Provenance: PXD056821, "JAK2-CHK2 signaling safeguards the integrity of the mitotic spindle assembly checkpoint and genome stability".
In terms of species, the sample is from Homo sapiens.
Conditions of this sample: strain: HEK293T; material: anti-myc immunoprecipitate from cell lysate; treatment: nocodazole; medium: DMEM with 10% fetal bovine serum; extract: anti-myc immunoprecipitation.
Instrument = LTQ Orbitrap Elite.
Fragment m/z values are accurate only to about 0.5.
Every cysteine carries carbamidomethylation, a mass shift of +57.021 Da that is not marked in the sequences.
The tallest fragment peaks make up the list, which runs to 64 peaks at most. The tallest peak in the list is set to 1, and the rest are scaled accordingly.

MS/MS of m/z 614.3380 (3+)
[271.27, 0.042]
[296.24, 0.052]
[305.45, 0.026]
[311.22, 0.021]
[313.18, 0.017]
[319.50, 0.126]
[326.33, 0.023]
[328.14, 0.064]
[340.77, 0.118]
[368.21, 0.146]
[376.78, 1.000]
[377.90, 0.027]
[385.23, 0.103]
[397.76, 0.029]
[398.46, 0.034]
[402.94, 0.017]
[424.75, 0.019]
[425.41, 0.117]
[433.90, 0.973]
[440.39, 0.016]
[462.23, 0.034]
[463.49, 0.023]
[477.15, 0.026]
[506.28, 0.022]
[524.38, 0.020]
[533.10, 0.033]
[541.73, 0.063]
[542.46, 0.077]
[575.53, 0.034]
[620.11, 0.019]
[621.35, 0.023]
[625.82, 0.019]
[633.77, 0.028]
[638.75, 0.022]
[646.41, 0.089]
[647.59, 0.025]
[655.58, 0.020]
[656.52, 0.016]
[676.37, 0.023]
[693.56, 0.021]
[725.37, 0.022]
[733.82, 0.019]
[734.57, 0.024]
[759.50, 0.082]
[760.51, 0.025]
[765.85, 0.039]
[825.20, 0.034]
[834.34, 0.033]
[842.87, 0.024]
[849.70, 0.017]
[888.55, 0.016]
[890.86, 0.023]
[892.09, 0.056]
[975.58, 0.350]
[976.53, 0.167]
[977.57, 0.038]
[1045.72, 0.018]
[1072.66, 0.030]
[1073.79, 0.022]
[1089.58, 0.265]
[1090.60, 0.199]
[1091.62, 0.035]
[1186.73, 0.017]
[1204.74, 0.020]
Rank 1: RRPLNN[+0.9840]NSEIALSLSR - 40% / RRPLN[+0.9840]NNSEIALSLSR - 35% / RRPLNNN[+0.9840]SEIALSLSR - 20%
From protein: Serine/threonine-protein kinase Chk2 (CHEK2, O96017)
Position in protein: 180-195
Species: Homo sapiens
Ions assigned (best match): 376.78 (b6²⁺), 433.90 (b7²⁺), 975.58 (y9), 1089.58 (y10), 1090.60 (y10 13C), 976.53 (y9 13C), 319.50 (b5²⁺), 646.41 (y6), 759.50 (y7), 541.73 (b9²⁺), 296.24 (b2-NH3), 462.23 (y4), 633.77 (b11²⁺), 760.51 (y7 13C), 647.59 (y6 13C), 888.55 (y8)